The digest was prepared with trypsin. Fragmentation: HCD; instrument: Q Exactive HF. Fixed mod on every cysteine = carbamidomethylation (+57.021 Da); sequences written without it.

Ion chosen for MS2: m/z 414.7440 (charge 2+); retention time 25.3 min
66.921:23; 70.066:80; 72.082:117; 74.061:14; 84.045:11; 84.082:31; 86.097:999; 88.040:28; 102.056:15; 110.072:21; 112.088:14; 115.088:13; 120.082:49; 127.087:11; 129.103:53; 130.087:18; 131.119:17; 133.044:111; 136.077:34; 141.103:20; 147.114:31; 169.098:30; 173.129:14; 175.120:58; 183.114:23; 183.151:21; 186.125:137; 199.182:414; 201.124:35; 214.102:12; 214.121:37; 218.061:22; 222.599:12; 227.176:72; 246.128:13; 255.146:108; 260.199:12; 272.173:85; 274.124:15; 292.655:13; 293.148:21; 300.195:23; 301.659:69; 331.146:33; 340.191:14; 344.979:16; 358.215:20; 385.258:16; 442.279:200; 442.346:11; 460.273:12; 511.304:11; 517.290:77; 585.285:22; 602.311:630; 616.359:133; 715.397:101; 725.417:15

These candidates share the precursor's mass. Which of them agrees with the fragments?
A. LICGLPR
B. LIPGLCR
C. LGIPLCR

LICGLPR, choice A.

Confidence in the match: firm, 98%
Ions assigned:
ion	m/z
imm P	70.07
imm L/I	86.10
imm R-NH3	112.09
imm C(cam)	133.04
y1	175.12
a2	199.18
int. CG	218.06
b2	227.18
int. IC-CO	246.13
y2-NH3	255.15
y2	272.17
int. IC	274.12
y5-NH3^2+	293.15
y5^2+	301.66
int. ICG	331.15
y3	385.26
y4	442.28
y5-NH3	585.29
y5	602.31
y6	715.40